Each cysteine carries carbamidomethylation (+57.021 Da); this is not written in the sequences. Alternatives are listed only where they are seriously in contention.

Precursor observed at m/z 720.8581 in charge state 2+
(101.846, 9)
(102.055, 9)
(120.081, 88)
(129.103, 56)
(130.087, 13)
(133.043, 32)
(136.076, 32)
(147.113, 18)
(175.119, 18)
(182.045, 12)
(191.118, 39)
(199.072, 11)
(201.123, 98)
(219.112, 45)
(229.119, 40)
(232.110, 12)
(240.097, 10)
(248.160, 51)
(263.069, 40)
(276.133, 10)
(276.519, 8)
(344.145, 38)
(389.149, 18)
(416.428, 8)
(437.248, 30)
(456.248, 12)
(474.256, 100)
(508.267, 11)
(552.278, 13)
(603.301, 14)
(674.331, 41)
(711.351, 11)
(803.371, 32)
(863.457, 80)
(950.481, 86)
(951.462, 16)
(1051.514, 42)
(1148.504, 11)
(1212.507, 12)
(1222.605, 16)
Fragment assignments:
ion	m/z
F immonium	120.081
Y immonium	136.076
y1	175.119
a2	191.118
b2	219.112
b3	276.133
y3	437.248
y4	552.278
y11-NH3 2+	603.301
y7	863.457
y8	950.481
y11	1222.605
Proposed peptide: FAGNTSPTLDYVR
Posterior probability: 99%
Other possibilities: -
Formula: C64H97N17O21; Share of listed intensity explained: 38%; Backbone bonds with an ion: 7 of 12; From protein: EF-hand domain-containing protein (TRIADDRAFT_54259, B3RRJ3); Residues: 238-250; Neutral mass: 1439.702 Da; Residues whose order the peaks leave open: F1-A2, N4-T5, P7-L9, Y11-V12
Further peaks fit a co-eluting peptide: DLDM[Oxidation]FEAEPETK/2 at m/z 720.81, with y1 147.113, b2 229.119, y2 248.160, b3 344.145, y4 474.256, y6 674.331, y7 803.371, y10 1212.507

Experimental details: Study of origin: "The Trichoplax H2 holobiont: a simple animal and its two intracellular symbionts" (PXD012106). This sample is of Trichoplax sp. H2 origin. The sample: material: whole animals. Protease for the digest: trypsin. Instrument = Q Exactive; fragmentation = HCD.